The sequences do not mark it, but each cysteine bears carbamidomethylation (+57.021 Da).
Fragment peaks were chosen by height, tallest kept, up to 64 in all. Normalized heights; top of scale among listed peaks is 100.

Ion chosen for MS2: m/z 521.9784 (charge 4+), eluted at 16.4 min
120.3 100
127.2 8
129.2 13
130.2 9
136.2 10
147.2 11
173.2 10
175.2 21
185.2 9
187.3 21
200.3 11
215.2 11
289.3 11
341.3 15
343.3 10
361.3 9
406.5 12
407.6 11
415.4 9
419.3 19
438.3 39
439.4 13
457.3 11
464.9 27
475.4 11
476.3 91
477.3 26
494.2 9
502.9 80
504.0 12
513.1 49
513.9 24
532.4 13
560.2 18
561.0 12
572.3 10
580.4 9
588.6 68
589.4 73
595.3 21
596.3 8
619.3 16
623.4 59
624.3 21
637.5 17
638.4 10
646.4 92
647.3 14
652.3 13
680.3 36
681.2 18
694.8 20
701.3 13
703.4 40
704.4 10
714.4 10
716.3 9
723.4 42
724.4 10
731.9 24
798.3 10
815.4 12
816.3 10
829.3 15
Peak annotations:
y_1 +R	175.2
y_2 +W	361.3
y_3 +N	475.4
y_5 +SG	619.3
y_8++ +NRD	502.9
y_9++ +D	560.2
y_10++ +G	588.6
y_11++ +N(deam)	646.4
y_12++ +N	703.4
y_13++ +G	731.9
b_3 +RFD	419.3
b_4 +G	476.3
b_5 +F	623.4
b_6 +G	680.3
y_3-H2O	457.3
a_1	129.2
y_4 or b_10-H2O++	532.4
F immonium	120.3
b_4 13C	477.3
b_5 13C	624.3
b_6 13C	681.2
Proposed peptides:
* RFDGFGNN(deam)GDNRDSGNWR: 85%
PTMs: deamidation on N8; Elemental formula: C86H121N31O31; Theoretical neutral mass: 2083.8845 Da; Precursor error: +0.0 ppm; Matched intensity: 53%; Protein match: Eukaryotic initiation factor 4B (eIF4B, Q7PLL3); Protein positions: 169-186; Neutral mass: 2083.884 Da

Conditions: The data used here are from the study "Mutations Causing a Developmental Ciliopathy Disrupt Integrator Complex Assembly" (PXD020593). The study's record names Drosophila melanogaster and Homo sapiens. Conditions of this sample: strain: S2. Digestion of the proteins employed trypsin. Run on Orbitrap Fusion. MS2 resolution: low (0.5 m/z tolerance).